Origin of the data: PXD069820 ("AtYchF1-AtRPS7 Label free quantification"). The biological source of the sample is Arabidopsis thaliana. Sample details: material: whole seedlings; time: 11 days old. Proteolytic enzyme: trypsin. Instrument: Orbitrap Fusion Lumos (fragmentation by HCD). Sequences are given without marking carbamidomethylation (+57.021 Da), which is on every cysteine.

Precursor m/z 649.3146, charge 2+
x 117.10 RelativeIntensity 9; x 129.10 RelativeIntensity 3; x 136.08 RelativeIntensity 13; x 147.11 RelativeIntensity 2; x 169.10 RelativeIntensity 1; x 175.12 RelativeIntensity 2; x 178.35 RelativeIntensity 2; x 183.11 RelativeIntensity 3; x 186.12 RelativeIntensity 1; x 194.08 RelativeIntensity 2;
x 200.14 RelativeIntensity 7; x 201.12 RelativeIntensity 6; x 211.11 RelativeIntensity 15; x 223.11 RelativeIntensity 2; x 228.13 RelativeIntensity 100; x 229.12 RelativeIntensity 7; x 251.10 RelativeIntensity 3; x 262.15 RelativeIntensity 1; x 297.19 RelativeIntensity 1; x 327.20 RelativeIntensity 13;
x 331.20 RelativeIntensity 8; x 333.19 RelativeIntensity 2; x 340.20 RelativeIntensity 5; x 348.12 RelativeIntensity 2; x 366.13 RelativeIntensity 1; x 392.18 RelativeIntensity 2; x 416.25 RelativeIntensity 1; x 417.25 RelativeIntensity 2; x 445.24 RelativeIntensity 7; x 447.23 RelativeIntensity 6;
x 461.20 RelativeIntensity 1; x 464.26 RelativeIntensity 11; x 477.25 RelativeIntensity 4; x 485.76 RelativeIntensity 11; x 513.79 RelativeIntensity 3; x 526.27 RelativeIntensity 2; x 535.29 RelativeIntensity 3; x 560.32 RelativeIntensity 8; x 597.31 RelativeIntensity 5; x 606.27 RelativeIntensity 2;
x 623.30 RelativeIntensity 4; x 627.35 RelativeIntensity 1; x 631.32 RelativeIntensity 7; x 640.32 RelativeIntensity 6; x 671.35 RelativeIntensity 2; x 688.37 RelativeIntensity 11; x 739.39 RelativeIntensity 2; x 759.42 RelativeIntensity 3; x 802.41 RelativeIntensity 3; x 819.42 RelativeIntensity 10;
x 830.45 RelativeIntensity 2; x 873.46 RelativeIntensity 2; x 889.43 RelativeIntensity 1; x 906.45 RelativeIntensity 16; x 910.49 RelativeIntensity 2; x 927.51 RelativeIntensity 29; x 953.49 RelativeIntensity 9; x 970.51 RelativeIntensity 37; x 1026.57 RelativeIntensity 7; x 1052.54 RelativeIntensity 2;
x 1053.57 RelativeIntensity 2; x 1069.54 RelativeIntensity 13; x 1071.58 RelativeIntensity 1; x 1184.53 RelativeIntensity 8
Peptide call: IDYSMQLNASR [0.99]
Elemental formula: C54H88N16O19S; Measured neutral mass: 1296.615 Da; Order not fixed by the main ion series: none
Peaks accounted for: 136.08 is imm(Y), 175.12 is y1, 201.12 is a2, 211.11 is b2-H2O, 229.12 is b2, 262.15 is y2, 333.19 is y3, 348.12 is internal-DYS-H2O, 366.13 is internal-DYS, 392.18 is b3, 447.23 is y4, 461.20 is b4-H2O, 560.32 is y5, 671.35 is y6-NH3, 688.37 is y6, 819.42 is y7, 889.43 is y8-NH3, 906.45 is y8, 1184.53 is y10